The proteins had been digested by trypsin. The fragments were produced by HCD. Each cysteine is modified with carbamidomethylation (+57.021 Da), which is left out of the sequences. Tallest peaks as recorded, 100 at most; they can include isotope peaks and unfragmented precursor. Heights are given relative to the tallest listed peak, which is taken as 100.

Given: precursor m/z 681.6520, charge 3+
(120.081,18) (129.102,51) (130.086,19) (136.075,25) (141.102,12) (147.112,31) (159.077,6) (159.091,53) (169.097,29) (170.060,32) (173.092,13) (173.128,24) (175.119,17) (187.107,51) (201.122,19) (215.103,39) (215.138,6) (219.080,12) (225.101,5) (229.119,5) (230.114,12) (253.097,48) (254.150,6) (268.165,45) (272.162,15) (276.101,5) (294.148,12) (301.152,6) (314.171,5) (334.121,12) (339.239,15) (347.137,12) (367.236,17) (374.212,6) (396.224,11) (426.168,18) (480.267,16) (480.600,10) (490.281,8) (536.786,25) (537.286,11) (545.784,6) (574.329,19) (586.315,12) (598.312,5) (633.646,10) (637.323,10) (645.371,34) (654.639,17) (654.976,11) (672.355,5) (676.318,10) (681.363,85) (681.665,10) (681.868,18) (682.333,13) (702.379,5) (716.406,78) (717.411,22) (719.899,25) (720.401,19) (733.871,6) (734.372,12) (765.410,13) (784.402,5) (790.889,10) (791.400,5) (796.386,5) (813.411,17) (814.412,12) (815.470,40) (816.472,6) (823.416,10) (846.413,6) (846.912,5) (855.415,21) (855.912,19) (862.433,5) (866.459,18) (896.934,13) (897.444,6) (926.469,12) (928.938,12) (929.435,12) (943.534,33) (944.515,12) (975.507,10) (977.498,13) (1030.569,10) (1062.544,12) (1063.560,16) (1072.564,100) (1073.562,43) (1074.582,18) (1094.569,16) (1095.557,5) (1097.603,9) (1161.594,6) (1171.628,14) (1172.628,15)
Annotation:
mz,ion
159.091,immonium W
129.102,y1-H2O
147.112,y1
855.415,y15^2
130.086,y1-NH3
855.912,y15^2 13C
866.459,y7
1094.569,y9
765.410,y6
896.934,y16-CH4SO^2
334.121,b2
928.938,y16^2
294.148,y2
929.435,y16^2 13C
823.416,y15-CH4SO^2
790.889,y14^2
637.323,y5
1030.569,y9-CH4SO
490.281,y8^2
733.871,y13^2
846.413,y15-H2O^2
374.212,y6-H2O^2
897.444,y16-CH4SO^2 13C
846.912,y15-H2O^2 13C
Leading candidate: WM(ox)ENSDAVDLTKETLM(ox)K
Confidence in the match: 0.99
Mods: oxidation on M2 and oxidation on M16 | Formula: C86H139N21O32S2 | Monoisotopic mass: 2041.9336 Da | Mass error: +0.3 ppm | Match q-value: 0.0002
Probably co-isolated: DVVEKNQVATAGAPAVVPSGDKIGEAAK (4+), giving b2 215.103, b3 314.171, b7 813.411, y10 975.507, y11 1072.564, y12 1171.628